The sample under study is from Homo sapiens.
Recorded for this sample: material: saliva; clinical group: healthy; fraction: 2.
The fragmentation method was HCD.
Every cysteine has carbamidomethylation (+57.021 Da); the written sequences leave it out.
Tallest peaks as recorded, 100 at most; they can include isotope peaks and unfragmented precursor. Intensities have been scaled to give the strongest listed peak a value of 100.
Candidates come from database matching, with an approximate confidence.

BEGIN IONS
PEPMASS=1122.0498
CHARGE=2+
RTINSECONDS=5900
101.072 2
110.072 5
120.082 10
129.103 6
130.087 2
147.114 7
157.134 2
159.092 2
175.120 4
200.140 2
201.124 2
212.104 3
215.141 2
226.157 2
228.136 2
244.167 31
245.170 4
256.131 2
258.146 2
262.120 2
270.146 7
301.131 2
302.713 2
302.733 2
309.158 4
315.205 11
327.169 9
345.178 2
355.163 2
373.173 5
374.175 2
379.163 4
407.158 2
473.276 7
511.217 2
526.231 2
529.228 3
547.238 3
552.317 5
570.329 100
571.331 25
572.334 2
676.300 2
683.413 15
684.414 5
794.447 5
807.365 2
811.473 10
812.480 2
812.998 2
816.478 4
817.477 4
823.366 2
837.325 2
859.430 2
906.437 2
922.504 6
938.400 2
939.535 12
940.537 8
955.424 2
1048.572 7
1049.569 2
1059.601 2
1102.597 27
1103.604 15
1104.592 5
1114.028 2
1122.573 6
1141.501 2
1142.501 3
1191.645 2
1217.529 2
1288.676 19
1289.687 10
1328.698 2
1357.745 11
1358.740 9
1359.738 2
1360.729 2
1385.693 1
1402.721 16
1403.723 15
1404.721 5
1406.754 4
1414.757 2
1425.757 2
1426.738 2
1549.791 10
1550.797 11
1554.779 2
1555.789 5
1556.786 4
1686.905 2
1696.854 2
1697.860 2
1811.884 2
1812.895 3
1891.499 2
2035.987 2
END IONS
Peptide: (carb)-NIGSN(deam)YVYWYQQLPGTAPK
Posterior probability: 65%
Other possibilities: (carb)-N(deam)IGSNYVYWYQQLPGTAPK (30%)
Observed mass: 2242.085 Da
Ions assigned, taking the likeliest candidate: 570.329 y6 | 244.167 y2 | 1102.597 y10 | 571.331 y6 isotope | 1288.676 y11 | 1103.604 y10 isotope | 683.413 y7 | 939.535 y9 | 315.205 y3 | 1550.797 y13 | 811.473 y8 | 1289.687 y11 isotope | 327.169 internal PGTA | 940.537 y9 isotope | 270.146 internal TAP | 473.276 y5 | 147.114 y1 | 129.103 y1-H2O | 922.504 y9-NH3 | 684.414 y7 isotope | 552.317 y6-H2O | 373.173 internal IGSN(deam) | 794.447 y8-NH3 | 245.170 y2 isotope | 1812.895 y15-NH3 isotope | 1142.501 b9 isotope | 130.087 y1-NH3 | 256.131 internal PGT | 938.400 b8-NH3 | 226.157 y2-H2O | 1697.860 y14-NH3 isotope | 572.334 y6 2nd isotope | 258.146 internal IGS | 1141.501 b9 | 812.480 y8 isotope | 1696.854 y14-NH3 | 374.175 internal IGSN(deam) isotope | 159.092 Imm-W | 955.424 b8 | 101.072 Imm-Q | 1811.884 y15-NH3 | 906.437 y15-NH3^2+